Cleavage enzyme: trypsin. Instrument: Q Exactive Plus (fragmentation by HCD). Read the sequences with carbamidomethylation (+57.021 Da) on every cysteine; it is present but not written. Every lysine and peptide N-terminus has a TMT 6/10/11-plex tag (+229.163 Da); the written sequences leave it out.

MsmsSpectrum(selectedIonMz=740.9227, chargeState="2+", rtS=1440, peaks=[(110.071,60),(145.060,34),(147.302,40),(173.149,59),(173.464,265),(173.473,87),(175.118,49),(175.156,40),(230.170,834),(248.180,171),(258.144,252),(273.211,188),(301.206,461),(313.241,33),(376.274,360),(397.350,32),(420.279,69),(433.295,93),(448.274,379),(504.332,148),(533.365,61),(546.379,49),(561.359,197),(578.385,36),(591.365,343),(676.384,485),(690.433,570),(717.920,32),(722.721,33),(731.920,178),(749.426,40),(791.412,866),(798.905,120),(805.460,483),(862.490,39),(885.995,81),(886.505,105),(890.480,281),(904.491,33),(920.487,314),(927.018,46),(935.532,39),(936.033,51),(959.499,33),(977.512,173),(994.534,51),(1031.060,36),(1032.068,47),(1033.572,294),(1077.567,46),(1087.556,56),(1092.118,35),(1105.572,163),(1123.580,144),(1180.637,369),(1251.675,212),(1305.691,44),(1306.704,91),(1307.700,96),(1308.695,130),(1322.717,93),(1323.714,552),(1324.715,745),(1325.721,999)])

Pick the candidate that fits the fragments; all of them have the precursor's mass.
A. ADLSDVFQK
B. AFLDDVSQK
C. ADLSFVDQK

B: AFLDDVSQK.

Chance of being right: 99%
Identified fragments: 230.170 is whole tag, 273.211 is a1, 301.206 is b1, 376.274 is y1, 420.279 is a2, 448.274 is b2, 504.332 is y2, 533.365 is a3, 561.359 is b3, 591.365 is y3, 676.384 is b4, 690.433 is y4, 731.920 is prec-18^2, 791.412 is b5, 805.460 is y5, 862.490 is a6, 890.480 is b6, 920.487 is y6, 959.499 is b7-18, 977.512 is b7, 1033.572 is y7, 1087.556 is b8-18, 1105.572 is b8, 1180.637 is y8